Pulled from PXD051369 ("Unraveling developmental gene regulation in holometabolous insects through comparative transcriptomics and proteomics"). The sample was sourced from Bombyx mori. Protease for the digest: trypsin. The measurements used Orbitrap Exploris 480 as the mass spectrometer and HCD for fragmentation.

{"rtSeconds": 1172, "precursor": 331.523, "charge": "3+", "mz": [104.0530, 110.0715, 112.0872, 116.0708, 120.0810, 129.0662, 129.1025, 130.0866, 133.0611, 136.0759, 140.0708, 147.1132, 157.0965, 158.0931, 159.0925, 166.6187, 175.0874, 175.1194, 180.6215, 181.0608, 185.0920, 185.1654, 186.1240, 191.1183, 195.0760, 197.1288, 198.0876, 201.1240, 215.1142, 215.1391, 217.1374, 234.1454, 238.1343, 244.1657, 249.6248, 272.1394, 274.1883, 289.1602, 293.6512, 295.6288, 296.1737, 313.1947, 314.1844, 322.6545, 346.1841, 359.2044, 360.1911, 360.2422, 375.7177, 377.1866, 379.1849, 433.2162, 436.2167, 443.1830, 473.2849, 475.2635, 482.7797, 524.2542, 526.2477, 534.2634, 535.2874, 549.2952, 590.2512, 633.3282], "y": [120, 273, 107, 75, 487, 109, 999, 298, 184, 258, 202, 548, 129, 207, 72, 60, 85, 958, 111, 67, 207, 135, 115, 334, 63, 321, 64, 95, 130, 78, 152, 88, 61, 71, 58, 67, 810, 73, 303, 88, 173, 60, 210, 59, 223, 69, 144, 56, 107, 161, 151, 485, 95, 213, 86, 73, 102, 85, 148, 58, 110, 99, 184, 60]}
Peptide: [+57.0215]-VFESIGKR, 30%; else anything else, 70%
Explained peaks: 175.1194 is y1 | 360.2422 is y3 | 180.6215 is y3^2 | 157.0965 is b1 | 433.2162 is b3 | 633.3282 is b5 | 158.0931 is y1-17 | 129.1025 is a1 | 112.0872 is immonium R-17 | 120.0810 is immonium F